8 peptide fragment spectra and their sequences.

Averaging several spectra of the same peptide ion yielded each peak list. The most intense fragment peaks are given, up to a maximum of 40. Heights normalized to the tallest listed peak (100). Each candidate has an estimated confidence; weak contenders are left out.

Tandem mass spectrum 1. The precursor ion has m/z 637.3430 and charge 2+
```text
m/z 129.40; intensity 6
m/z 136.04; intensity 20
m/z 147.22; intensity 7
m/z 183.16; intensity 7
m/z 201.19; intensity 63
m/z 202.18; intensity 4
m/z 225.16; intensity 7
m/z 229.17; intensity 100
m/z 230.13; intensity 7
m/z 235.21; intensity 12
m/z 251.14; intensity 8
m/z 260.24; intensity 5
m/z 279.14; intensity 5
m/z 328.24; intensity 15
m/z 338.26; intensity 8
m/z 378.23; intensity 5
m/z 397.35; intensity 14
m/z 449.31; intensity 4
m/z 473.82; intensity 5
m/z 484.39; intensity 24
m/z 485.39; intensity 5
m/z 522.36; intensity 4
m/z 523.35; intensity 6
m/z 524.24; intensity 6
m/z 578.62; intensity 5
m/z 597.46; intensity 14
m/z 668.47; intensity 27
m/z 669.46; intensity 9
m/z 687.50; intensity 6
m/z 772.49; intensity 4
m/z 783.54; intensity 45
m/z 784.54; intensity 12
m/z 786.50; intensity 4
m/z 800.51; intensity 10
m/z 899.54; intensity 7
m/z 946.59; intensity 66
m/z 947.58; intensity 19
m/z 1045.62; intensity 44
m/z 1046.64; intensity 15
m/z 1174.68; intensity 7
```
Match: VEVYDAISHLK [0.99]
Fragment ions:
y(1): 147.22
y(2): 260.24
y(3): 397.35
y(4): 484.39
y(5): 597.46
y(6): 668.47
y(7): 783.54
y(8): 946.59
y(8)(2+): 473.82
y(9): 1045.62
y(9)(2+): 523.35
y(10): 1174.68
b(2): 229.17
b(3): 328.24
b(7)-H2O: 772.49
a(2): 201.19
imm Y: 136.04
y(4) iso1: 485.39
y(6) iso1: 669.46
y(7) iso1: 784.54
y(8) iso1: 947.58
y(9) iso1: 1046.64

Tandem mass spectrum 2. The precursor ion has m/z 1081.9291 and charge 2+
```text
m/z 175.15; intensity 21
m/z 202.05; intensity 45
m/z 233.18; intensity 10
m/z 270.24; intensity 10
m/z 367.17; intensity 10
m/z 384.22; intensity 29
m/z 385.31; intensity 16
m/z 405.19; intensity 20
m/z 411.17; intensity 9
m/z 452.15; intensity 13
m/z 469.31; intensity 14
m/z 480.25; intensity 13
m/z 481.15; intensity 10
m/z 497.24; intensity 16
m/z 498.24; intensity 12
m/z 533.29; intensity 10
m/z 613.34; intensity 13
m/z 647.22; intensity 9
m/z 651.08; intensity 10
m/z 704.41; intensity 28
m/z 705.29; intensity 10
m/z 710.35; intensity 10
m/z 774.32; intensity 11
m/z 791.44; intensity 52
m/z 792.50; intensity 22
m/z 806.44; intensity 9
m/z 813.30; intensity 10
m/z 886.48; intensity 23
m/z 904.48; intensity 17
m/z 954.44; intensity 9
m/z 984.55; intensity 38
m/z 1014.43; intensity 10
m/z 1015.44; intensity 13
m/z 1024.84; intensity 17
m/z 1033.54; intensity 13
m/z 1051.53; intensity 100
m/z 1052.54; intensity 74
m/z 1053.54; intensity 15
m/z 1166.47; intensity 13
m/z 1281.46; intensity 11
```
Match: SNIS(ph)LDGDDDPYSGNQTER [0.95]
Fragment ions:
y(1): 175.15
y(3): 405.19
y(4): 533.29
y(5): 647.22
y(6): 704.41
y(7): 791.44
y(8): 954.44
y(9): 1051.53
y(10): 1166.47
y(11): 1281.46
b(2): 202.05
b(6): 710.35
y(7)-NH3: 774.32
b(4)-H3PO4: 384.22
b(5)-H3PO4: 497.24
b(10)-H3PO4: 1014.43
y(6) iso1: 705.29
y(7) iso1: 792.50
y(9) iso1: 1052.54

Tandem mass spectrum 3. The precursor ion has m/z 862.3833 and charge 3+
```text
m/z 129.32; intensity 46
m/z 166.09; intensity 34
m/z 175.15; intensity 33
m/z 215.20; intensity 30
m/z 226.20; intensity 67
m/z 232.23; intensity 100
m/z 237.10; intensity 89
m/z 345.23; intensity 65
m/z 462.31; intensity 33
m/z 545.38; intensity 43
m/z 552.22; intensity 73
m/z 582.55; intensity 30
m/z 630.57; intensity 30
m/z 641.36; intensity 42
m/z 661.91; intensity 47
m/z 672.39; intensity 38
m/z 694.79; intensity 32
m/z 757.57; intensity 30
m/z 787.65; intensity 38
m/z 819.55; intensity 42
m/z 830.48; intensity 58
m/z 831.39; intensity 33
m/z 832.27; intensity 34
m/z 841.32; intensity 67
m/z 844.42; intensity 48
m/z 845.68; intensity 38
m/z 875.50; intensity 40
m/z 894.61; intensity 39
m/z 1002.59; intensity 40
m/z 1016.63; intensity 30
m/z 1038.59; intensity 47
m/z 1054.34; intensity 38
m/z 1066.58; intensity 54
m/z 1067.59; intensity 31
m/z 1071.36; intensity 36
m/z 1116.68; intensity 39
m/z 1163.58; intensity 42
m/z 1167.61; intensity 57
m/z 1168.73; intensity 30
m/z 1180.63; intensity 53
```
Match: VHPQPIDDNM(ox)NQNGDSM(ox)DTVIGR [0.99]
Fragment ions:
y(1): 175.15
y(2): 232.23
y(3): 345.23
y(5): 545.38
y(8): 894.61
y(10): 1066.58
y(11): 1180.63
b(2): 237.10
b(4): 462.31
b(6): 672.39
b(9): 1016.63
b(10): 1163.58
b(19)(2+): 1071.36
y(2)-NH3: 215.20
b(10)(2+) or y(11)-NH3(2+): 582.55
y(10) iso1: 1067.59

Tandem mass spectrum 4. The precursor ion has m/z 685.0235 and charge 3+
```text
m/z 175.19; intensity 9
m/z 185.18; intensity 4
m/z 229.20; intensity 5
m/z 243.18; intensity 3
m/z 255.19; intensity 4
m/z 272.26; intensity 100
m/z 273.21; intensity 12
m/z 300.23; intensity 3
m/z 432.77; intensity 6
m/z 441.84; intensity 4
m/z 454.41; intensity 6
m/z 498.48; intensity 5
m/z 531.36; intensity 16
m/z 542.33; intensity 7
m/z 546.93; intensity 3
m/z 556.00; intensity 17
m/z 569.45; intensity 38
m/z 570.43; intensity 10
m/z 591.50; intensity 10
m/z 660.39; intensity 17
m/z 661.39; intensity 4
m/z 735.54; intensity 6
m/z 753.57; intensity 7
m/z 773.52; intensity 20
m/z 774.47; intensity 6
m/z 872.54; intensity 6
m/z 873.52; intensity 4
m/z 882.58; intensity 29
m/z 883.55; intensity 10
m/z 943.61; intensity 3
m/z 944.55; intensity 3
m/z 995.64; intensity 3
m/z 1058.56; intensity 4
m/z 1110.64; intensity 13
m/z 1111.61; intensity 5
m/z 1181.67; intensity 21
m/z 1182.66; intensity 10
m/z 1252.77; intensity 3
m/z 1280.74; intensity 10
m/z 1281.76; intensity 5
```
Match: RLALDPSELDAVLEGSDPR [0.99]
Fragment ions:
y(1): 175.19
y(2): 272.26
y(5): 531.36
y(6): 660.39
y(7): 773.52
y(8): 872.54
y(9): 943.61
y(10): 1058.56
b(4): 454.41
b(5): 569.45
b(7): 753.57
b(8): 882.58
b(8)(2+): 441.84
b(9): 995.64
b(9)(2+): 498.48
b(10): 1110.64
b(10)(2+): 556.00
b(11): 1181.67
b(11)(2+): 591.50
b(12): 1280.74
y(2)-NH3: 255.19
b(7)-H2O: 735.54
b(10)-H2O(2+): 546.93
b(5) iso1: 570.43
y(6) iso1: 661.39
y(7) iso1: 774.47
y(8) iso1: 873.52
b(8) iso1: 883.55
b(10) iso1: 1111.61
b(11) iso1: 1182.66
b(12) iso1: 1281.76

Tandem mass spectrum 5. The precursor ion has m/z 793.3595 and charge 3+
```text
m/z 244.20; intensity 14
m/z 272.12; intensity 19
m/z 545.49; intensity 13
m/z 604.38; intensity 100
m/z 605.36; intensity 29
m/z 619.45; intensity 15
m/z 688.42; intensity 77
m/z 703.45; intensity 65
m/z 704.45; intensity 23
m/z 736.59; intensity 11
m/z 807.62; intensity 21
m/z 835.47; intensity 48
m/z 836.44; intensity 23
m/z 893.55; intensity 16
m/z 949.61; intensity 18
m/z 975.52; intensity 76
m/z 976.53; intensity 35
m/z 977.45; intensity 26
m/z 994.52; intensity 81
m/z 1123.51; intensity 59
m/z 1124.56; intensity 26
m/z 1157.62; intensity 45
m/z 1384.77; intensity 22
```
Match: RTTEEAFGTYVEC(cam)MVGDIGDK [0.90]
Fragment ions:
y(6): 604.38
y(7): 703.45
y(9): 994.52
y(10): 1123.51
b(6): 688.42
b(7): 835.47
b(12): 1384.77
y(2)-H2O: 244.20
b(9)-H2O: 975.52
b(11)-H2O(2+): 619.45
y(6) iso1: 605.36
y(7) iso1: 704.45
b(7) iso1: 836.44
b(9)-H2O iso1: 976.53
y(10) iso1: 1124.56

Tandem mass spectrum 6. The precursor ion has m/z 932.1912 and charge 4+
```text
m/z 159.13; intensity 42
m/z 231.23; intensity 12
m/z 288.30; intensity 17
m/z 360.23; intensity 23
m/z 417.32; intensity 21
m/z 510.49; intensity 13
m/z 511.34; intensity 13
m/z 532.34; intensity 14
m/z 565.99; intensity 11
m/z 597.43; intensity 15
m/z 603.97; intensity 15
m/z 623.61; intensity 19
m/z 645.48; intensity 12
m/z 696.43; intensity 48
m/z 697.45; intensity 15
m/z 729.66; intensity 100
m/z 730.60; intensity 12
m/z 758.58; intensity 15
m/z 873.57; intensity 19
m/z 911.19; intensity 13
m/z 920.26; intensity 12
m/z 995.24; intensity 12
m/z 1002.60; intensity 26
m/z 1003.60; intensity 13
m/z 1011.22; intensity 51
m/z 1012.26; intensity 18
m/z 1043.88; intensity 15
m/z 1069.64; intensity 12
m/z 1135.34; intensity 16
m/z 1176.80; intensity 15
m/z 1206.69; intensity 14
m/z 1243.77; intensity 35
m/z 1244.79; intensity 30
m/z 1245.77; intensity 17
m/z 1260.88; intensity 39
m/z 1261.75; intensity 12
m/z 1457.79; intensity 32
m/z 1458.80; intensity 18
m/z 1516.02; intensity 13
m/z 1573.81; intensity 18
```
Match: SVWSHVPFEHPATFDTLAMDPDDKEDILDELR [0.99]
Fragment ions:
y(2): 288.30
y(3): 417.32
y(4): 532.34
y(5): 645.48
y(6): 758.58
y(7): 873.57
y(8): 1002.60
y(9)(2+): 565.99
y(10)(2+): 623.61
y(12): 1457.79
y(12)(2+): 729.66
y(17)(2+): 995.24
y(20)(2+): 1176.80
y(22)(2+): 1260.88
y(26)(2+): 1516.02
y(26)(3+): 1011.22
b(5): 597.43
b(6): 696.43
b(9): 1069.64
b(10): 1206.69
b(10)(2+): 603.97
b(16)(2+): 920.26
b(20)(2+): 1135.34
b(16)-H2O(2+): 911.19
imm W: 159.13
b(6) iso1: 697.45
y(8) iso1: 1003.60
y(12) iso1: 1458.80

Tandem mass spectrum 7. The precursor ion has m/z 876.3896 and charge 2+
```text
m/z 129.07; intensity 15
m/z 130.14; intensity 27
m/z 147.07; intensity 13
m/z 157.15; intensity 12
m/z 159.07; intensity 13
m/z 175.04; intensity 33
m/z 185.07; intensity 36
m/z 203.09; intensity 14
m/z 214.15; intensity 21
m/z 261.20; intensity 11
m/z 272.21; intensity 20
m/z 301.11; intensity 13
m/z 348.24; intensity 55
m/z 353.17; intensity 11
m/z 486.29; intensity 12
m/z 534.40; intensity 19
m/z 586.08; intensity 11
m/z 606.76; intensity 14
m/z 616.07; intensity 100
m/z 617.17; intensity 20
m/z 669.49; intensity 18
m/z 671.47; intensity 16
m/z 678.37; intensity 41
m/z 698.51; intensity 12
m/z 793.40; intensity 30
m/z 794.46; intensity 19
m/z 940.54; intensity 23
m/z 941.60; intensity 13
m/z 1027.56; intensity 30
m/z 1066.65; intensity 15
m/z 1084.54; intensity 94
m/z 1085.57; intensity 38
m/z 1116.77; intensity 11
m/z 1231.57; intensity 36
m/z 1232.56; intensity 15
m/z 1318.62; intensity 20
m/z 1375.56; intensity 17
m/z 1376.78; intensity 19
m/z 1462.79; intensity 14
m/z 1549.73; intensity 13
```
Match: TTSSGSFGSFDGSSVSNK [0.99]
Fragment ions:
y(1): 147.07
y(2): 261.20
y(3): 348.24
y(5): 534.40
y(7): 678.37
y(8): 793.40
y(9): 940.54
y(10): 1027.56
y(11): 1084.54
y(12): 1231.57
y(12)(2+): 616.07
y(13): 1318.62
y(14): 1375.56
y(15): 1462.79
y(16): 1549.73
b(2): 203.09
y(1)-H2O: 129.07
y(1)-NH3: 130.14
b(2)-H2O: 185.07
b(3)-H2O: 272.21
a(2): 175.04
y(8) iso1: 794.46
y(9) iso1: 941.60
y(11) iso1: 1085.57
y(12) iso1: 1232.56

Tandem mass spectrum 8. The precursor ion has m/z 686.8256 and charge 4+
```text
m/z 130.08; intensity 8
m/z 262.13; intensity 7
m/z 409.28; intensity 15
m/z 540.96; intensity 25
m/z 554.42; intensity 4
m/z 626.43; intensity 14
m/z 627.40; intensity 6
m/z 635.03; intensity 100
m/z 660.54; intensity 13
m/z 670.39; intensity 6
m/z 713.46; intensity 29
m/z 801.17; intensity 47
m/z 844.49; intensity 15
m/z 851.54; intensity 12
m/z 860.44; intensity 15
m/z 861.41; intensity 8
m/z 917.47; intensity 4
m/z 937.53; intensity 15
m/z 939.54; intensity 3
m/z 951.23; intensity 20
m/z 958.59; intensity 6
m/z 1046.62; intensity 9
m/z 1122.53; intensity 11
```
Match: RLIDQSMNSVGSHSGTHGSNVFEER [0.90]
Fragment ions:
y(8): 937.53
y(12)(2+): 660.54
y(15)(2+): 801.17
y(18)(2+): 951.23
b(5): 626.43
b(6): 713.46
b(7): 844.49
b(8): 958.59
b(5) iso1: 627.40

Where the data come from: Taxon: Zea mays. Tandem mass spectra were obtained by HCD. Low-resolution MS/MS; allow 0.5 m/z on fragment masses.